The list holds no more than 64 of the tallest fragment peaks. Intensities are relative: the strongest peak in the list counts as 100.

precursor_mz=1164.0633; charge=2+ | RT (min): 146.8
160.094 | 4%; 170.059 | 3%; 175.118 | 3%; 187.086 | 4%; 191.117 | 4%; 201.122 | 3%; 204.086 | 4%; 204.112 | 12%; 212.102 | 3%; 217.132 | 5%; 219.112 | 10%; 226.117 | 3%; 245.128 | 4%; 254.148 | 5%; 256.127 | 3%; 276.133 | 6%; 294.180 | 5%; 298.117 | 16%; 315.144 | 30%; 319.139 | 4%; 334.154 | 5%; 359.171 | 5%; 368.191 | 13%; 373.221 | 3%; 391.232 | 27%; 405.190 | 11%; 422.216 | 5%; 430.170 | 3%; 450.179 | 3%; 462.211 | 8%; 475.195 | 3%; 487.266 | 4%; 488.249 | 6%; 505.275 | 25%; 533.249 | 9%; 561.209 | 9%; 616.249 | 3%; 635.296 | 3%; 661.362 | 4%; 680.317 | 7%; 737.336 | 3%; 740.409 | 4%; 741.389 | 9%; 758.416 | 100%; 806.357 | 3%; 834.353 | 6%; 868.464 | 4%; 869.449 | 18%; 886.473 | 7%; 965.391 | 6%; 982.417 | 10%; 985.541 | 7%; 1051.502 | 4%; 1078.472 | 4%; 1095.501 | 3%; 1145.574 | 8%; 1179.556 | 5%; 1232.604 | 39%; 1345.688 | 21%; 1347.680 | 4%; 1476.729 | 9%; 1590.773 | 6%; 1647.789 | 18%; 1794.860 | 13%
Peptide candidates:
  AFWQFGNMISC(+57.02)VQPGVNPFK - 99%
Modifications: carbamidomethylation on C11; Error: +4.0 ppm; Explained intensity: 84%; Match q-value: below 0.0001; Source protein: Phospholipase A2 (LOC115581315, A0A671U8E6); Taxon: Sparus aurata; Stretches of unproven order: A1-F2, G15-V16, F19-K20
Peak identities:
758.416,y7+
1232.604,y11+
315.144,int WQ
391.232,y3+
505.275,y4+
1345.688,y12+
1647.789,y15+
869.449,y8-NH3+
368.191,int PGVN
1794.860,y16+
405.190,b3+
219.112,b2+
982.417,b8+
533.249,b4+
1476.729,y13+
741.389,y7-NH3+
1145.574,y10+
462.211,int FWQ
886.473,y8+
680.317,b5+
985.541,y9+
276.133,int QF
1590.773,y14+
834.353,b7-NH3+
488.249,y4-NH3+
965.391,b8-NH3+
217.132,int PF-CO
334.154,int FW
254.148,int PGV
294.180,y2+
359.171,int NMI
661.362,y6+
319.139,int FGN
245.128,int PF
1078.472,b9-NH3+
191.117,a2+
487.266,y4-H2O+
212.102,int NP
201.122,int IS
373.221,y3-H2O+
737.336,b6+
1095.501,b9+
475.195,int SC(+57.02)VQ
450.179,int FGNM
226.117,int QP

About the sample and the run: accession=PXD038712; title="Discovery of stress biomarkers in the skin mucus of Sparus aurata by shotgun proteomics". The biological source of the sample is Sparus aurata. Conditions of this sample: material: skin mucus; treatment: hypoxia. The proteins were cleaved with trypsin. Spectra from Q Exactive.